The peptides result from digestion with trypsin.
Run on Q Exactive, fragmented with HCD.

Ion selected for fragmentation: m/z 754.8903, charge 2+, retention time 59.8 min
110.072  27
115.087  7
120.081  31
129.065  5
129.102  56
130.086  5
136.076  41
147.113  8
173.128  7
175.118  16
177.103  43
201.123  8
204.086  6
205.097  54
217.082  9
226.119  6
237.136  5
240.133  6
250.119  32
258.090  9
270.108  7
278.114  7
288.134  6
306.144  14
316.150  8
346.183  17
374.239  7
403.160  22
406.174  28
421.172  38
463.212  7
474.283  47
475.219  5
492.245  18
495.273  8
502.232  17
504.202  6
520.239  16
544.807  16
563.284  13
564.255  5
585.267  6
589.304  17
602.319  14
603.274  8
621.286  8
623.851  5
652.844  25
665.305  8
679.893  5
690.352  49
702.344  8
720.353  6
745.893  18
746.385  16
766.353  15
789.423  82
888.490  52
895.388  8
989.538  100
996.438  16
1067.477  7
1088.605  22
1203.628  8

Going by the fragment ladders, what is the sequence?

Precursor record: m/z 754.8903 | charge 2+ | neutral mass 1507.766 Da.

y ladder from the C-terminus, baseline water + proton = 19.018:
y1 175.118: +156.100 = R
y3 346.183: +171.065 = a gap that could be G + N
y4 474.283: +128.100 = K
y5 589.304: +115.021 = D
y6 690.352: +101.048 = T
y7 789.423: +99.071 = V
y8 888.490: +99.067 = V
y9 989.538: +101.048 = T
y10 1088.605: +99.067 = V
y11 1203.628: +115.023 = D
Gap between the last y ion and the whole peptide (MH+): 305.15 = an unassigned stretch

b ions read from the N-terminal end; the starting point is a proton (1.007):
b2 205.097: +204.090 = a gap that could be F + G
b3 306.144: +101.047 = T
b4 421.172: +115.028 = D
b5 520.239: +99.067 = V
b6 621.286: +101.047 = T
b7 720.353: +99.067 = V

The steps fix (204.090 Da)TDVTVVTDK(171.065 Da)R, where a mass stands for residues that they leave open.

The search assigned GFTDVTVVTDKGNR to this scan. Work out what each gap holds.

GF accounts for the 204.090 gap (calc. 204.090).
GN accounts for the 171.065 gap (calc. 171.064).
The peptide's calculated mass is 1507.763 Da.

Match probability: 0.99
Marked peaks: {"120.081": "imm F", "173.128": "int(VT-CO)", "175.118": "y1", "177.103": "a2", "201.123": "int(VT)", "205.097": "b2", "217.082": "int(TD)", "288.134": "b3-H2O", "306.144": "b3", "316.150": "int(TDV)", "346.183": "y3", "403.160": "b4-H2O", "421.172": "b4", "474.283": "y4", "492.245": "a5", "495.273": "y9^2", "502.232": "b5-H2O", "520.239": "b5", "544.807": "y10^2", "589.304": "y5", "602.319": "y11^2", "603.274": "b6-H2O", "621.286": "b6", "652.844": "y12^2", "690.352": "y6", "702.344": "b7-H2O", "720.353": "b7", "789.423": "y7", "888.490": "y8", "989.538": "y9", "1088.605": "y10", "1203.628": "y11"}